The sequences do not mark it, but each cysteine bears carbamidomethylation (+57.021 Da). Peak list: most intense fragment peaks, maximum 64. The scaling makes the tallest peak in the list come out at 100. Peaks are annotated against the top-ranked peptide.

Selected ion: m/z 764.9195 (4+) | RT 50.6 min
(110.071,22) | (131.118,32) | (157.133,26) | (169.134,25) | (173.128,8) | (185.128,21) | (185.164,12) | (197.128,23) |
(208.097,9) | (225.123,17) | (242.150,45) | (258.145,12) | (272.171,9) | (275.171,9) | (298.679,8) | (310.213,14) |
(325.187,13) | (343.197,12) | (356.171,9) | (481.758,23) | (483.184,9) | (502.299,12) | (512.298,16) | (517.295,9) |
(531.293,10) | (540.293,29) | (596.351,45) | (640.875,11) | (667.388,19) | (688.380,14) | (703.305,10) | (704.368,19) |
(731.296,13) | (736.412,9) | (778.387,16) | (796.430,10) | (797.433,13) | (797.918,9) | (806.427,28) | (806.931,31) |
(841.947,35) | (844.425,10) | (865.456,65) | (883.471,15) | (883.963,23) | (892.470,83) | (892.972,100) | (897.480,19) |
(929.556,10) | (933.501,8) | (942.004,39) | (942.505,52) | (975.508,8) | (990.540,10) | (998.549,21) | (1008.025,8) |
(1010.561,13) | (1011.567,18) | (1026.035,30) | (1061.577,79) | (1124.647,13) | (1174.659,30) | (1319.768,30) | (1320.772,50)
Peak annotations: 275.17 = y2 +QK, 502.30 = y4 +NL, 688.38 = y5 +W, 929.56 = y7 +KL, 640.88 = y10^2 +HTL, 806.43 = y13^2 +SED, 841.95 = y14^2 +A, 892.47 = y15^2 +T, 942.00 = y16^2 +V, 998.55 = y17^2 +L, 185.13 = b2 +AL, 540.29 = b5 +AFH, 736.41 = b7 +PV, 865.46 = b8 +E, 481.76 = b9^2 +P, 1061.58 = b10 +V, 531.29 = b10^2, 1174.66 = b11 +L, 258.15 = y2-17, 797.92 = y13-17^2, 883.47 = y15-18^2, 883.96 = y15-17^2, 157.13 = a2, 512.30 = a5, 169.13 = internal PV-28, 197.13 = internal PV, 242.15 = internal LQ, 310.21 = internal PVL, 356.17 = internal AFH, 483.18 = internal EDHT, 110.07 = imm. H, 806.93 = y13^2+i, 892.97 = y15^2+i, 942.51 = y16^2+i
Match: ALAFHPVEPVLVTASEDHTLKLWNLQK
How sure: 99%
Mass error: -0.2 ppm | Matched intensity: 66% | Protein match: Striatin-3 (STRN3, Q13033) | Position in protein: 485-511 | Protein's organism: Homo sapiens | Order taken from the database: A1-L2, A3-H5, P6-V7, S15-D17, H18-L20, K21-L22, N24-L25, Q26-K27

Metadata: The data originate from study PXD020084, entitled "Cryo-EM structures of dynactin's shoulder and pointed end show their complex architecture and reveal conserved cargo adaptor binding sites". Taxon: Homo sapiens. Experimental condition: run type: fraction series; material: purified dynactin complex from brain; treatment: BS3 crosslinking; dose: 1.5 mM BS3; time: 2 hours crosslinking at 4 °C; extract: peptide size exclusion crosslink enrichment; fraction: SEC fraction 9. Digest: trypsin. MS instrument: Orbitrap Fusion Lumos.